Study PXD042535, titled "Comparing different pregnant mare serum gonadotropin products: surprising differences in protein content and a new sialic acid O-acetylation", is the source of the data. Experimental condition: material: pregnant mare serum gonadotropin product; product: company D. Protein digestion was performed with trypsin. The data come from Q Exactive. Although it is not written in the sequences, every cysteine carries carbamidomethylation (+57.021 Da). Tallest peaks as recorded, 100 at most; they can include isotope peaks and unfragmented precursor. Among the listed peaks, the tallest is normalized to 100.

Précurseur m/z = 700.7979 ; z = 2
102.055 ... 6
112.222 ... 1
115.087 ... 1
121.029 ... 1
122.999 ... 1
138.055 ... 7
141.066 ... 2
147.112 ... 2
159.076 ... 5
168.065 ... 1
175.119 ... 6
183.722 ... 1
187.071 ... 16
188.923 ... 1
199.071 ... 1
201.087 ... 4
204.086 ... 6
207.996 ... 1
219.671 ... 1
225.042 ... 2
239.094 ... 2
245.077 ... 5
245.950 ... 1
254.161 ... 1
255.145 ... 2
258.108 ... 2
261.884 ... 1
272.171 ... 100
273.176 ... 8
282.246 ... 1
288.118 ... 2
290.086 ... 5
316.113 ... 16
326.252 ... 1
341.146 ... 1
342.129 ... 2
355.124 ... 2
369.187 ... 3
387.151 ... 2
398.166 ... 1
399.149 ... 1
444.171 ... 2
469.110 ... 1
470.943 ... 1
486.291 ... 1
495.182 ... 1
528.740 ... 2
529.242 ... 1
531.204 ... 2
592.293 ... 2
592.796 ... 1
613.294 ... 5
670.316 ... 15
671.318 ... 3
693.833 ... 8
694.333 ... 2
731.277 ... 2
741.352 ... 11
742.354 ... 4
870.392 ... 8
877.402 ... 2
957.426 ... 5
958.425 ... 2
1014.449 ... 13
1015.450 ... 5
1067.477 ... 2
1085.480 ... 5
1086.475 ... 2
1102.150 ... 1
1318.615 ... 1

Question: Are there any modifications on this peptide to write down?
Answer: No.

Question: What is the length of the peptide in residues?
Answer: Its length is 14 residues.

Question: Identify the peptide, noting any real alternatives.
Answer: ADEAGSEAGPEDPR 0.99

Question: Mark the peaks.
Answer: 272.171 = y2, 187.071 = b2, 316.113 = b3, 670.316 = y6, 1014.449 = y10, 741.352 = y7, 273.176 = y2 13C, 870.392 = y8, 175.119 = y1, 102.055 = Imm-E, 957.426 = y9, 159.076 = a2, 1015.450 = y10 13C, 613.294 = y5, 1085.480 = y11, 245.077 = int DE, 742.354 = y7 13C, 201.087 = int EA, 671.318 = y6 13C, 369.187 = y3-H2O, 342.129 = int PED, 387.151 = b4, 444.171 = b5, 258.108 = int EAG, 731.277 = b8, 1067.477 = y11-H2O, 1086.475 = y11 13C, 288.118 = a3, 255.145 = y2-NH3, 531.204 = b6, 958.425 = y9 13C, 399.149 = int GPED, 254.161 = y2-H2O

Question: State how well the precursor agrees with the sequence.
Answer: That is an error of -2.8 ppm, since the calculated m/z is 700.7999.

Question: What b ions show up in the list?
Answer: b2, b3, b4, b5, b6 and b8.

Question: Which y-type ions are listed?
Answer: y1, y2, y5, y6, y7, y8, y9, y10 and y11.